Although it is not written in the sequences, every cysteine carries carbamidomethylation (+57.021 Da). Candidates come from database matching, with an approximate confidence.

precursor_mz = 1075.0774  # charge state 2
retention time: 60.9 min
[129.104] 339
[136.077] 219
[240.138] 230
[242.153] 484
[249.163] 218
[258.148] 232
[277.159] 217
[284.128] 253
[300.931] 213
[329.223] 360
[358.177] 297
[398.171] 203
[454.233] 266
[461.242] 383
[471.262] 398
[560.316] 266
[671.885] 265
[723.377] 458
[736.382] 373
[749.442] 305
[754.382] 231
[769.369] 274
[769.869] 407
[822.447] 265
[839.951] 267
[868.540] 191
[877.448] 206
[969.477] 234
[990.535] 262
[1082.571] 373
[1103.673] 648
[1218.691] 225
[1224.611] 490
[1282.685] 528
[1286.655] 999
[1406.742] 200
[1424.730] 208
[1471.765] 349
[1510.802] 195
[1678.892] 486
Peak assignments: 461.242 y4, 560.316 y5 +V, 723.377 y6 +Y, 822.447 y7 +V, 969.477 y8 +M(ox), 1082.571 y9 +L, 1282.685 y11 +SI, 1510.802 y13 +DI, 1678.892 y15 +PA, 839.951 y15²⁺, 258.148 b3 +ISG, 471.262 b5 +VN, 754.382 b8 +PAD, 129.104 y1-H2O, 1218.691 y11-CH4SO, 240.138 b3-H2O, 454.233 b5-NH3, 284.128 PAD internal, 358.177 SGVN internal, 398.171 NPAD internal, 136.077 immonium Y
Plausible peptides:
1) ISGVNPADISILM(ox)VYVEQGK	99%
Mods: oxidation on M13; Share of listed intensity explained: 49%; Backbone bonds with an ion: 11 of 19; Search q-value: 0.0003; Organism: Carnobacterium maltaromaticum; Precursor neutral mass: 2148.140 Da

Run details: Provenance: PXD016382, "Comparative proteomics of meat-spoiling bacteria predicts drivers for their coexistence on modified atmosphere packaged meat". Conditions of this sample: material: bacterial cells; medium: meat simulation medium; time: exponential growth phase. Proteolytic enzyme: trypsin. How were the spectra acquired? On Q Exactive HF-X, using HCD.